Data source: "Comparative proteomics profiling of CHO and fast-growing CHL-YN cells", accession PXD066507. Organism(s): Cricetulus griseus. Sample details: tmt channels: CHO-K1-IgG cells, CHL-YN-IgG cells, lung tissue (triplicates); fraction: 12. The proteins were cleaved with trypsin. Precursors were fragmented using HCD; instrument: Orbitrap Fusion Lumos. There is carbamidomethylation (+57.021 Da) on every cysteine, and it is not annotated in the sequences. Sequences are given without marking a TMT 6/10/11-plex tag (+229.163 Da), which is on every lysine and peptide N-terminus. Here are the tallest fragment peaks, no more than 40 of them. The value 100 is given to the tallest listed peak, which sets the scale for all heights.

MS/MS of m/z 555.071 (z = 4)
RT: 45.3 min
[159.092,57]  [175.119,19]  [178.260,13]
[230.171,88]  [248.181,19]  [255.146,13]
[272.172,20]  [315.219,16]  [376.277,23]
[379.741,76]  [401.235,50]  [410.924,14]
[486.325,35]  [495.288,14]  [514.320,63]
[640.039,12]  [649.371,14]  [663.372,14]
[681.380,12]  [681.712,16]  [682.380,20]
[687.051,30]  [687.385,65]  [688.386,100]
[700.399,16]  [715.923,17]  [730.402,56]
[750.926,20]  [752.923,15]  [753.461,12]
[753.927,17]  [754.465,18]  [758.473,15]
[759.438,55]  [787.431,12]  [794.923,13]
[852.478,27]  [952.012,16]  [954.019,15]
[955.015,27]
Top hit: GNLWSAEKDEKPR (0.99)
Monoisotopic mass: 2216.2522 Da | Cleavages seen: 9 of 12 | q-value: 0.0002 | Order taken from the database: G1-N2, A6-E7, K8-D9
Peak labels: 159.092 (imm(W)) | 175.119 (y1) | 230.171 (tag ion) | 255.146 (y2-NH3) | 272.172 (y2) | 315.219 (y3++) | 379.741 (y4++) | 401.235 (b2) | 410.924 (y6+++) | 486.325 (a3) | 514.320 (b3) | 649.371 (b11+++) | 700.399 (b4) | 715.923 (y8++) | 730.402 (b9++) | 750.926 (y9-NH3++) | 758.473 (y4) | 759.438 (y9++) | 787.431 (b5) | 794.923 (b10++) | 852.478 (y10++)